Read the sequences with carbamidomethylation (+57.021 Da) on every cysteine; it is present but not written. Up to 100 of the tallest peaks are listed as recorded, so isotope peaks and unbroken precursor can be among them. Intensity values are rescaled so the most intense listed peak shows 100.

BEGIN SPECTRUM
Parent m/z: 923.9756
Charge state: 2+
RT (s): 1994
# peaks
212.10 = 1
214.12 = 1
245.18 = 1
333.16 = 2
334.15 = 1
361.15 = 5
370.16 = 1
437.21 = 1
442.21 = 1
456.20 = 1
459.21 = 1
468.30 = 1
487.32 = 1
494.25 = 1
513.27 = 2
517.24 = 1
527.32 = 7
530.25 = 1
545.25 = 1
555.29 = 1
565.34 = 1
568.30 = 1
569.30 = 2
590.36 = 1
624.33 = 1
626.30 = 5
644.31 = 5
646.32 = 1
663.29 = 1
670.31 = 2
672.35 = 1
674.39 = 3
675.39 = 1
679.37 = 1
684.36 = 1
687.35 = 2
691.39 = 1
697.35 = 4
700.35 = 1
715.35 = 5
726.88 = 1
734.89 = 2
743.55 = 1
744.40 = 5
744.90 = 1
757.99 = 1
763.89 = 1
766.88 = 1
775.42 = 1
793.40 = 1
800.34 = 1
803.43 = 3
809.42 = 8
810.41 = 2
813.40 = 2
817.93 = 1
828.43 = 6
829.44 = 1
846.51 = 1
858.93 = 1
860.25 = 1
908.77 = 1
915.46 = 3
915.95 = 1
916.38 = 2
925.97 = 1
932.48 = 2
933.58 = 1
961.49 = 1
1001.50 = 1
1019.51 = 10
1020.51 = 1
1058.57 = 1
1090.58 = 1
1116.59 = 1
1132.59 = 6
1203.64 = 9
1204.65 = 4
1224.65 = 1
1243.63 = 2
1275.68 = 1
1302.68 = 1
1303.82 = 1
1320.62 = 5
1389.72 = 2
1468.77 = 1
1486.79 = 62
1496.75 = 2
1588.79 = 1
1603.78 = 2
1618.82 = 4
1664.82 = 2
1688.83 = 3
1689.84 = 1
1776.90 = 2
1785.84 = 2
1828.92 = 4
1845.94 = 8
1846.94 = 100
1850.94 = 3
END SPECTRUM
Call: ASAMPSVALSEEFPSVPK 99%
Intensity explained: 74%; Bonds covered: 13 of 17; Measured neutral mass: 1845.937 Da; Order not shown by the fragments: A1-S2, P14-V16, P17-K18
Ion assignments: 212.10 b3-18, 333.16 a4, 361.15 b4, 459.21 int. LSEE, 527.32 y5, 626.30 b7-18, 644.31 b7, 674.39 y6, 675.39 y6 isotope, 687.35 a8, 715.35 b8, 734.89 y14-18^2, 803.43 y7, 809.42 y15^2, 828.43 b9, 829.44 b9 isotope, 915.46 b10, 932.48 y8, 1001.50 y9-18, 1019.51 y9, 1020.51 y9 isotope, 1132.59 y10, 1203.64 y11, 1204.65 y11 isotope, 1302.68 y12, 1320.62 b13, 1389.72 y13, 1468.77 y14-18, 1486.79 y14, 1603.78 b16, 1688.83 y16, 1689.84 y16 isotope, 1846.94 precursor

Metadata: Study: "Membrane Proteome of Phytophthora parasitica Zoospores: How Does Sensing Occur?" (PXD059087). The sample was prepared from Phytophthora nicotianae. Conditions of this sample: material: zoospore flagella membrane fraction; time: zoospore stage; medium: V8 liquid medium, then 2% water agar for 7 days, zoospores released in water; extract: membrane-enriched (Mem-PER), SDS-PAGE gel band in-gel tryptic digest. Digestion enzyme: trypsin. Instrument = timsTOF Pro.